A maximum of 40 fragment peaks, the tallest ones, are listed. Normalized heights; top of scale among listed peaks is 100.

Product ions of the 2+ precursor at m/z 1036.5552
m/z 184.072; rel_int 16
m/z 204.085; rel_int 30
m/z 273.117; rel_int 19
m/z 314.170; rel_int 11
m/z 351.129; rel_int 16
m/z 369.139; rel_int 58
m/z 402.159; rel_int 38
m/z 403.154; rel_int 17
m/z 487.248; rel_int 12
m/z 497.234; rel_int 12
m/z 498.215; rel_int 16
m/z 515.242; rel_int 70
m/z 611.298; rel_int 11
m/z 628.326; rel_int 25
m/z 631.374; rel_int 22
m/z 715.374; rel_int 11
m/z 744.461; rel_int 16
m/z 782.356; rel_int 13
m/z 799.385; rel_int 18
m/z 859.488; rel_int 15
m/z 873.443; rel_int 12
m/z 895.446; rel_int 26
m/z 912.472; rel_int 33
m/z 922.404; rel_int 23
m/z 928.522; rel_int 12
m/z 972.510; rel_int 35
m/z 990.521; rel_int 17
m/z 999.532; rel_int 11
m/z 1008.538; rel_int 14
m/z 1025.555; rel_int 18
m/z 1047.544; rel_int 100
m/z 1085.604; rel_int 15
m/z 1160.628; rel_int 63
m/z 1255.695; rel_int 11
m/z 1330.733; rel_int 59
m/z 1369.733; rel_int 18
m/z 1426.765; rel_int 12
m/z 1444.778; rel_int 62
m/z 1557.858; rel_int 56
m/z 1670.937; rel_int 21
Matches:
1. SNAELINGLIGMDLGKLSAVG (0.99)
PTMs: none
Molecular formula: C89H154N24O30S
Share of listed intensity explained: 79%
Bonds covered: 12 of 20
Protein's organism: Caenorhabditis elegans
Precursor neutral mass: 2071.096 Da
Residues whose order the peaks leave open: S1-A3, G15-G21
Peak assignments:
631.374 y7
744.461 y8
859.488 y9
990.521 y10
1047.544 y11
1160.628 y12
1330.733 y14
1444.778 y15
1557.858 y16
1670.937 y17
273.117 b3
402.159 b4
515.242 b5
628.326 b6
799.385 b8
912.472 b9
1025.555 b10
972.510 y10-H2O
487.248 y10-NH3^2
1255.695 y13-H2O
1426.765 y15-H2O
184.072 b2-H2O
497.234 b5-H2O
498.215 b5-NH3
611.298 b6-NH3
782.356 b8-NH3
895.446 b9-NH3
1008.538 b10-NH3
314.170 int AEL

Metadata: Source species: Caenorhabditis elegans. Enzyme: none (no digestion step). The instrument was Q Exactive.